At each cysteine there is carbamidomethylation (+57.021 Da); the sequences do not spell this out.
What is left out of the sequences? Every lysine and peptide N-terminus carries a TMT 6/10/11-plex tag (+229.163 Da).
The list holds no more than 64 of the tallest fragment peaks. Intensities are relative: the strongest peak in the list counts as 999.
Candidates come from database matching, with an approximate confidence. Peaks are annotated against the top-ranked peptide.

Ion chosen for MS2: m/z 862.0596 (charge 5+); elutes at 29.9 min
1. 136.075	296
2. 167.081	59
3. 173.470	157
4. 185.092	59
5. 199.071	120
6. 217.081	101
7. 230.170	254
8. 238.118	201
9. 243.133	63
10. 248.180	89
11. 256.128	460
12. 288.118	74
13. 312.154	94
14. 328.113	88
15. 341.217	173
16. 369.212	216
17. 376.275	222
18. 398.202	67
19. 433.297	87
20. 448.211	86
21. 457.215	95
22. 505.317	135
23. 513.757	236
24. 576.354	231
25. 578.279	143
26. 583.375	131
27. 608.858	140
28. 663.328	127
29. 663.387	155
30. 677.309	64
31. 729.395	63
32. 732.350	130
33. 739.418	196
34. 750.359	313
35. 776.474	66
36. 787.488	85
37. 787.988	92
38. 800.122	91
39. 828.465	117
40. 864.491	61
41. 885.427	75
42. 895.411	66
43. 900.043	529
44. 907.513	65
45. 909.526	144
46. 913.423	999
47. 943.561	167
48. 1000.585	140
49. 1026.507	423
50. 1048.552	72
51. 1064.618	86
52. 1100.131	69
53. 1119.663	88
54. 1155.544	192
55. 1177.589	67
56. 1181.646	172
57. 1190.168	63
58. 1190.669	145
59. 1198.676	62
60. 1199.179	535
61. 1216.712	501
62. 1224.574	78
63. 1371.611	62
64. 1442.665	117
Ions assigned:
y1: 376.275
y2: 505.317
y3: 576.354
y4: 739.418
y6: 909.526
y8: 1119.663
y9: 1216.712
y9++: 608.858
y10++: 787.488
y12++: 900.043
y13++: 943.561
y14++: 1000.585
y15++: 1064.618
y16++: 1100.131
y18++: 1199.179
b4: 663.328
b5: 750.359
b6: 913.423
b7: 1026.507
b8: 1155.544
b10: 1371.611
b11: 1442.665
y18-H2O++: 1190.168
y18-NH3++: 1190.669
b5-H2O: 732.350
b6-H2O: 895.411
b9-H2O: 1224.574
a6: 885.427
int(PS-H2O): 167.081
int(PS): 185.092
int(ES-H2O): 199.071
int(ES): 217.081
int(PSA-H2O): 238.118
int(IE): 243.133
int(PSA): 256.128
int(SEA): 288.118
int(PSAL): 369.212
int(PTAQ): 398.202
int(PQK): 583.375
imm. Y: 136.075
whole tag: 230.170
y10++ iso1: 787.988
Best candidate: NGFDSYIESEAVPSALPTAQNSPQKPPLGLYAEK
Match confidence: 99%
Close rivals: none found
Molecular formula: C186[13C]12H308N43[15N]3O60 | Calculated mass: 4305.2778 Da | Mass error: -3.7 ppm | Cleavages seen: 21 of 33 | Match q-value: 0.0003 | Protein's organism: Chaetomium thermophilum | Residues the ladder does not order: N1-D4, S9-E10, V12-L16, P17-T18, P23-Q24, P27-L28, G29-L30

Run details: The sample analysed here came from Thermochaetoides thermophila. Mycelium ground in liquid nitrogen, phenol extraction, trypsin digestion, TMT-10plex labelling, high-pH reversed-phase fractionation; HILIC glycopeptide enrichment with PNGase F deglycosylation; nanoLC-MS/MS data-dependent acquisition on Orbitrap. Recorded for this sample: strain: CGMCC 3.17990; material: mycelium; medium: CCM medium; time: 3 days growth; temperature: 30, 50 and 55 °C mixed in one TMT set; fraction: 6. Protease: trypsin. Acquisition details: instrument Q Exactive Plus, fragmentation HCD.